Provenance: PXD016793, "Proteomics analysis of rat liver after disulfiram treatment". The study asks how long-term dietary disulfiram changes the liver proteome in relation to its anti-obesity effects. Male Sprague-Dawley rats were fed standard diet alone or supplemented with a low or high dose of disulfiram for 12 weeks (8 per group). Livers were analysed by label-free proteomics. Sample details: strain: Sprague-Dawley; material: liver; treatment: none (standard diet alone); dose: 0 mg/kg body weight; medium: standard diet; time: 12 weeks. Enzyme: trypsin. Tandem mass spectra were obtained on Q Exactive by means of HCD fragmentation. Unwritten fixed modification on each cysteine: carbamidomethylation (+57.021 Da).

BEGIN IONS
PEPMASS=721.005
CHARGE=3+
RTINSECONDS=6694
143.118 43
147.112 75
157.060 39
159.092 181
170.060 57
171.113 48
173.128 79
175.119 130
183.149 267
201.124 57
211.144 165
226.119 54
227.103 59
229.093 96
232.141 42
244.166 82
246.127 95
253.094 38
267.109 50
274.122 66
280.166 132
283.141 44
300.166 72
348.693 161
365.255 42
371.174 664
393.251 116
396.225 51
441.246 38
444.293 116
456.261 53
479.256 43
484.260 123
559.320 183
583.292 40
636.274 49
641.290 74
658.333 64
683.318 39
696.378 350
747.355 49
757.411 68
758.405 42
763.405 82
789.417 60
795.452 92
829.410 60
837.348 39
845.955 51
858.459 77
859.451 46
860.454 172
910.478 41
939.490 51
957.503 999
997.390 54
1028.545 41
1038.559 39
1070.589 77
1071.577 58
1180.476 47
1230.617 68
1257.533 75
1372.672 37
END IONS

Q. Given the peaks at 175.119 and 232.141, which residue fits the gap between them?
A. Here the gap is 57.022, a match for glycine (G) with its residue mass of 57.021.

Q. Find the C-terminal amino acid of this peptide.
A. Residue: arginine (R).

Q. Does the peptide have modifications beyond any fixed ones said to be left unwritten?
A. Nope.

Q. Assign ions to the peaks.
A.
* 175.119 = y1
* 232.141 = y2
* 444.293 = y4
* 559.320 = y5
* 280.166 = y5++
* 696.378 = y6
* 348.693 = y6++
* 795.452 = y7
* 1038.559 = y9
* 201.124 = b2
* 1180.476 = b10
* 173.128 = a2
* 159.092 = immonium W

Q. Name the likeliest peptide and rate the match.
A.
* ISYCHETMTGWVHDVLGR (near certain, 99%)

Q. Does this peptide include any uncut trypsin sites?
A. Missed cleavages: none.

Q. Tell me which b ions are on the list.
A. b2 and b10.

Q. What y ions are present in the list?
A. y1, y2, y4, y5, y6, y7 and y9.